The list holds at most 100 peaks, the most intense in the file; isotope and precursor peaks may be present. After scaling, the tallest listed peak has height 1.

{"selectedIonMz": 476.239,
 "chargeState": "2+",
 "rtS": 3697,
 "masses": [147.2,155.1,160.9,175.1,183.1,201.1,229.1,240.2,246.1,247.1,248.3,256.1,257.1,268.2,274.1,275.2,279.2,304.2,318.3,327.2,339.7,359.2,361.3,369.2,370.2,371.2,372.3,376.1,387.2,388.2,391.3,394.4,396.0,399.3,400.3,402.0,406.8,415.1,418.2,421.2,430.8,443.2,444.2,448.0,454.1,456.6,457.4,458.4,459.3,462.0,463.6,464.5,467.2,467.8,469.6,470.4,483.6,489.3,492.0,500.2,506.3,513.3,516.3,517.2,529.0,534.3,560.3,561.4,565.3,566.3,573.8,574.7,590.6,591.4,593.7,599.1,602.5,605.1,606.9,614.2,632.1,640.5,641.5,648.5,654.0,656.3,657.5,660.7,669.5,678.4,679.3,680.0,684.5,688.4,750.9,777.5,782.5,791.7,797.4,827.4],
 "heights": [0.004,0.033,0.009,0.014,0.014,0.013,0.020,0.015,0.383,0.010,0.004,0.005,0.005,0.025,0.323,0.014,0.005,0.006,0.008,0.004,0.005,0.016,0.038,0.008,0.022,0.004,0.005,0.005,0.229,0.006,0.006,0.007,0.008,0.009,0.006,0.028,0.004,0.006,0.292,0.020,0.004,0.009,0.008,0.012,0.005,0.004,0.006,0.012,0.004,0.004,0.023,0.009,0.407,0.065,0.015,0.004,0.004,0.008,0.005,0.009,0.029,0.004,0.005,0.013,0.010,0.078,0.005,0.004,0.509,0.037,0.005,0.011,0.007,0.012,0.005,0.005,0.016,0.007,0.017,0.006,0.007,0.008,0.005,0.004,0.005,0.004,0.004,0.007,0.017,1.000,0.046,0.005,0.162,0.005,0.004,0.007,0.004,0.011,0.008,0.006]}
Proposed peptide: C[+57.0215]ILFGGER
How sure: 99%
Elemental formula: C41H66N12O12S
Calculated monoisotopic mass: 950.4644 Da
Explained intensity: 78%
From protein: Surfactin synthase subunit 3 (srfAC, Q08787)
Protein positions: 724-731
Species: Bacillus subtilis
Observed mass: 950.463 Da
Peaks accounted for: 678.4 y(6), 565.3 y(5), 467.2 prec-H2O++, 246.1 a(2), 274.1 b(2), 418.2 y(4), 387.2 b(3), 534.3 b(4), 679.3 y(6) isotope, 361.3 y(3), 566.3 y(5) isotope, 506.3 a(4), 370.2 b(3)-NH3, 388.2 b(3) isotope, 371.2 b(3)-NH3 isotope

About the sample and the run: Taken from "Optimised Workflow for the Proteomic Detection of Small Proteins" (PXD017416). The biological material was derived from Bacillus subtilis subsp. subtilis str. 168. Experimental condition: strain: 168 trp+; material: cells; extract: trypsin digest; method: LTQ Orbitrap Elite, CID. Protease for the digest: trypsin. The fragmentation method was CID. The fragment scans are low resolution (about ±0.5 m/z).